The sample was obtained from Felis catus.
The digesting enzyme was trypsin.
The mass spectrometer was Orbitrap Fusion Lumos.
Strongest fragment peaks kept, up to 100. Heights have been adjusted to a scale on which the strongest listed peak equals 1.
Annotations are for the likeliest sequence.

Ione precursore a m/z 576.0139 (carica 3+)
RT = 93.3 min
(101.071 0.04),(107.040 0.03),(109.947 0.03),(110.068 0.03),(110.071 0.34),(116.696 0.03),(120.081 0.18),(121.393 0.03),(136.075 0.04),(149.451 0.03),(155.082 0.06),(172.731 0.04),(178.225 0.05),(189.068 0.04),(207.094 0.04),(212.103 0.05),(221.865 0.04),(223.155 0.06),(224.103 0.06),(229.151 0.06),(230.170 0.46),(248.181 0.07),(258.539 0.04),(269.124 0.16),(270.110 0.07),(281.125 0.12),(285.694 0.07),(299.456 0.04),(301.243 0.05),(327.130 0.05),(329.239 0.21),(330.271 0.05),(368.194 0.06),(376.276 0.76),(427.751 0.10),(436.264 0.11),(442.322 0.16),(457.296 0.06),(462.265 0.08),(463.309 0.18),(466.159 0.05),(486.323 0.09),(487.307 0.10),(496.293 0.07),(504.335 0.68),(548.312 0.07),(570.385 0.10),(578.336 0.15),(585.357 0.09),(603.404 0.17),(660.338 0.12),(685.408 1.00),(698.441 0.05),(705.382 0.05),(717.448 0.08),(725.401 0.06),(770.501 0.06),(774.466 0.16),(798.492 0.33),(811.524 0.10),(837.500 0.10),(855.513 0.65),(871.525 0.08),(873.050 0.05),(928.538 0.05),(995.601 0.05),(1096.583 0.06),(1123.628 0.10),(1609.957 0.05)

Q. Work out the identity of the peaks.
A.
- 376.276: y1 +K[TMT6plex]
- 504.335: y2 +Q
- 603.404: y3 +V
- 717.448: y4 +N
- 774.466: y5 +G
- 871.525: y6 +P
- 436.264: y6²⁺
- 928.538: y7 +G
- 329.239: b1 +[TMT6plex]-V
- 442.322: b2 +L
- 570.385: b3 +Q
- 685.408: b4 +D
- 798.492: b5 +L
- 855.513: b6 +G
- 1123.628: b9 +PGN
- 486.323: y2-H2O
- 487.307: y2-NH3
- 427.751: y6-NH3²⁺
- 837.500: b6-H2O
- 301.243: a1
- 770.501: a5
- 155.082: int GP
- 212.103: int GPG
- 269.124: int PGN
- 368.194: int PGNV
- 101.071: immonium Q
- 230.170: intact tag

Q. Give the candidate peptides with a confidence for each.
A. [TMT6plex]-VLQDLGPGNVQK[TMT6plex]
Estimated confidence: 0.99

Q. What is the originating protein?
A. Mitochondrial carrier 2 (MTCH2, A0ABI7YAC0), residues 91 to 102.

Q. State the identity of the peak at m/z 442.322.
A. The signal at m/z 442.322 corresponds to b2, namely the first 2 residues (VL), charge 1+.

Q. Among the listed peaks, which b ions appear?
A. b1, b2, b3, b4, b5, b6 and b9.